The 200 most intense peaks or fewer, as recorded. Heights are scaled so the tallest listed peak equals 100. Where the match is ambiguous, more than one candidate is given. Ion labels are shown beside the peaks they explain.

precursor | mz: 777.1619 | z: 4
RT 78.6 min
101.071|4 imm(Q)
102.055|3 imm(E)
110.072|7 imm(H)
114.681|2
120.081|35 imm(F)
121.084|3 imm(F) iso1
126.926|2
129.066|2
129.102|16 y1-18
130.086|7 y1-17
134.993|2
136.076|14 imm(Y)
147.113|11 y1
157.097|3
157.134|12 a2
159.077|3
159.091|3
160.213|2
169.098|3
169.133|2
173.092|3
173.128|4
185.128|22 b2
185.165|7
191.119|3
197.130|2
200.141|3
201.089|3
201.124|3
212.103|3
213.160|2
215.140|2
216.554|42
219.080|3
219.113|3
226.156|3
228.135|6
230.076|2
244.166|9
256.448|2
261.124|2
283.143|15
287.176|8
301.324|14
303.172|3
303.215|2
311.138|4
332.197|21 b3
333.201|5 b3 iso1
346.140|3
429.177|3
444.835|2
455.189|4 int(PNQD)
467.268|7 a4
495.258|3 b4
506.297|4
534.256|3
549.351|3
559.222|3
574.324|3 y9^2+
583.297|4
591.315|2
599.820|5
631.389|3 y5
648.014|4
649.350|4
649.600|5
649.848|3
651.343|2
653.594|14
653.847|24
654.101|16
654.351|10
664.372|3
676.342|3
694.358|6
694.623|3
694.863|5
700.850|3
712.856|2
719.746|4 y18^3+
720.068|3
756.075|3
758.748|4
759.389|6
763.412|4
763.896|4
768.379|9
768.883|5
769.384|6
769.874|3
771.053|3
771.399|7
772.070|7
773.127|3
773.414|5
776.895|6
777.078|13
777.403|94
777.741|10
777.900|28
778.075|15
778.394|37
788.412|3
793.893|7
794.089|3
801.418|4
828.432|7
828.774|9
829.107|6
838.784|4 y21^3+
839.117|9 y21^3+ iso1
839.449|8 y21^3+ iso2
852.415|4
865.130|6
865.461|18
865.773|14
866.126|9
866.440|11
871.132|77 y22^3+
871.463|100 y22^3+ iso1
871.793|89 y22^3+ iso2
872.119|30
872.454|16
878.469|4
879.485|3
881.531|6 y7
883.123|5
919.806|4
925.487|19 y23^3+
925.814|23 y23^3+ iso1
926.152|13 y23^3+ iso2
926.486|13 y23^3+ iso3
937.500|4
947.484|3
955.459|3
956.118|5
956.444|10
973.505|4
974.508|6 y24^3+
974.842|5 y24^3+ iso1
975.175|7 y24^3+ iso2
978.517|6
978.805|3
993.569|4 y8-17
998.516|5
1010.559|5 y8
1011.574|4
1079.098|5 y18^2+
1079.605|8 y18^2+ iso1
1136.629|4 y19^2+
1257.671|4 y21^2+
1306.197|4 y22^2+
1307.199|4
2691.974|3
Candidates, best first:
- LAFYPNQDGDILRDQVLHEHIQRLSK - 90%
Modified residues: none | Molecular formula: C138H217N41O41 | Monoisotopic mass: 3104.6156 Da | Error: +0.9 ppm | Matched intensity: 42% | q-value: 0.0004 | Protein: GTPase-activating protein and VPS9 domain-containing protein 1 (Gapvd1, Q6PAR5) | Taxon: Mus musculus | Observed mass: 3104.618 Da

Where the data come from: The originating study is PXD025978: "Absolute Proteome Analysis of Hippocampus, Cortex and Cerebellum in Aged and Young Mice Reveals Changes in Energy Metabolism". The sample analysed here came from Mus musculus. Experimental condition: strain: C57BL/10J; extract: SDS lysate, MED FASP LysC and trypsin digest. Digest: trypsin. Measured on Q Exactive HF (HCD).